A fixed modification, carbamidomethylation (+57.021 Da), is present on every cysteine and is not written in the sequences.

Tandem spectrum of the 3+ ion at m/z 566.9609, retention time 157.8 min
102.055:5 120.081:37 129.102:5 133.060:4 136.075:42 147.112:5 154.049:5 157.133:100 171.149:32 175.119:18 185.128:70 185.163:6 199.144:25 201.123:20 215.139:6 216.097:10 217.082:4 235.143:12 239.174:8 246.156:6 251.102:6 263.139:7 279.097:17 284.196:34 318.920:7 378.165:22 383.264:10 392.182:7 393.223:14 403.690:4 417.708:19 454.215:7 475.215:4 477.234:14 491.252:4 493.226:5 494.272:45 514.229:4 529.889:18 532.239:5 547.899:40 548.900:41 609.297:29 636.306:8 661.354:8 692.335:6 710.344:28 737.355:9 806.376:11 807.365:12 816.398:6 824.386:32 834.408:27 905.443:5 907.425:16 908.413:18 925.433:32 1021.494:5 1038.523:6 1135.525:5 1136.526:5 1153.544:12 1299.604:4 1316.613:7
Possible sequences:
#1 AIVVYDITNTDTFAR	secure
Elemental formula: C76H119N19O25
Theoretical neutral mass: 1697.8625 Da
Precursor mass error: -0.9 ppm
Matched intensity: 75%
Cleavages seen: 13 of 14
Source protein: Ras-related protein Rab-5C (RAB5C, P51148)
Protein positions: 97-111
Protein's organism: Homo sapiens
Observed mass: 1697.861 Da
Stretches of unproven order: A1-I2
Assignments: 157.133 = a2, 185.128 = b2, 494.272 = y4, 136.075 = imm. Y, 120.081 = imm. F, 284.196 = b3, 171.149 = internal VV-CO, 824.386 = y7, 925.433 = y8, 609.297 = y5, 710.344 = y6, 199.144 = internal VV, 378.165 = internal VYD, 175.119 = y1, 908.413 = y8-NH3, 279.097 = internal YD, 907.425 = y8-H2O, 477.234 = internal VVYD, 393.223 = y3, 235.143 = internal VY-CO, 1153.544 = y10, 807.365 = y7-NH3, 806.376 = y7-H2O, 216.097 = internal TN, 383.264 = b4, 661.354 = b6, 454.215 = y8-H2O++, 1316.613 = y11, 263.139 = internal VY, 392.182 = internal YDI, 1038.523 = y9, 246.156 = y2, 215.139 = internal IT, 251.102 = internal YD-CO, 692.335 = y6-H2O, 1136.526 = y10-NH3, 1135.525 = y10-H2O, 493.226 = internal YDIT, 1021.494 = y9-NH3, 403.690 = y7-H2O++, 217.082 = internal TD, 491.252 = internal VYDI

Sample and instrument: The specimen is from Homo sapiens. Fragmentation | HCD.